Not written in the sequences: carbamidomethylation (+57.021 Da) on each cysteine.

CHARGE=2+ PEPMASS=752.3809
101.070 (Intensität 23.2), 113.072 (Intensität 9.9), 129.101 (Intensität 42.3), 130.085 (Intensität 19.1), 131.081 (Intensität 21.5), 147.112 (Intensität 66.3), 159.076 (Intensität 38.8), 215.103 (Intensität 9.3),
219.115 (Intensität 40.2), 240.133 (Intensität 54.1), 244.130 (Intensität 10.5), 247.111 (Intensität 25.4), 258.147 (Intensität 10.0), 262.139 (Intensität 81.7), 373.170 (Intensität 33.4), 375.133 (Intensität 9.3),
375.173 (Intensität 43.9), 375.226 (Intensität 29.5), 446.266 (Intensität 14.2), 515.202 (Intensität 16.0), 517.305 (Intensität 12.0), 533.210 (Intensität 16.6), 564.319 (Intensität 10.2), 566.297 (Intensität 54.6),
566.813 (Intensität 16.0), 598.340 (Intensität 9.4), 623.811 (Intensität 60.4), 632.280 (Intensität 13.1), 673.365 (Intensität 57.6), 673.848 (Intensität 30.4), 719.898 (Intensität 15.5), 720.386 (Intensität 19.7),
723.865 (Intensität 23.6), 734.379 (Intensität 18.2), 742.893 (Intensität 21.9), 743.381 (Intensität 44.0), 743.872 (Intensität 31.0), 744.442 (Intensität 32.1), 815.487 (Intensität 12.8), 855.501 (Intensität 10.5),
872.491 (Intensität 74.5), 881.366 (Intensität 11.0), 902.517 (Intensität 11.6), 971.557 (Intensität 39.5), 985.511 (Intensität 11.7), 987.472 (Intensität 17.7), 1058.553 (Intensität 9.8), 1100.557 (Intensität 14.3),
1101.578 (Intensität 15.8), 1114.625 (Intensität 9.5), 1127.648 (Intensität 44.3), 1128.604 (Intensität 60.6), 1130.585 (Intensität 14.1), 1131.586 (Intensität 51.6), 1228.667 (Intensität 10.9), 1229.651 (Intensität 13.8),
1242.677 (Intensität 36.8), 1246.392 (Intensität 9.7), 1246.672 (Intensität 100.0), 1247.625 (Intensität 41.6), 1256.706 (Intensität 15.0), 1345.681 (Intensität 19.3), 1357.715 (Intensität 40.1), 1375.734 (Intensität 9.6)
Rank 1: GTVDCVQARAALDK (near certain)
Formula: C61H106N20O22S; Precursor mass error: -2.6 ppm; Explained intensity: 53%; Organism: Homo sapiens; Neutral mass: 1502.747 Da
Fragment assignments: 101.07 immonium Q, 129.10 y1-H2O, 130.09 y1-NH3, 131.08 a2, 147.11 y1, 159.08 b2, 215.10 internal VD, 240.13 b3-H2O, 244.13 y2-H2O, 258.15 b3, 262.14 y2, 373.17 b4, 375.13 internal VDC, 375.23 y3, 446.27 y4, 517.31 y5, 533.21 b5, 566.30 y10²⁺, 623.81 y11²⁺, 632.28 b6, 723.87 y13²⁺, 743.38 precursor-H2O²⁺, 743.87 precursor-NH3²⁺, 744.44 y7, 872.49 y8, 971.56 y9, 987.47 b9, 1131.59 y10, 1345.68 y12

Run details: This one is from Homo sapiens. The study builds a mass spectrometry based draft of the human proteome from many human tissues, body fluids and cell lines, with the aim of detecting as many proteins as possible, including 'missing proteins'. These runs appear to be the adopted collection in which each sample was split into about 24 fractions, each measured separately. Peptides were generated by digestion with trypsin. Fragmentation = HCD.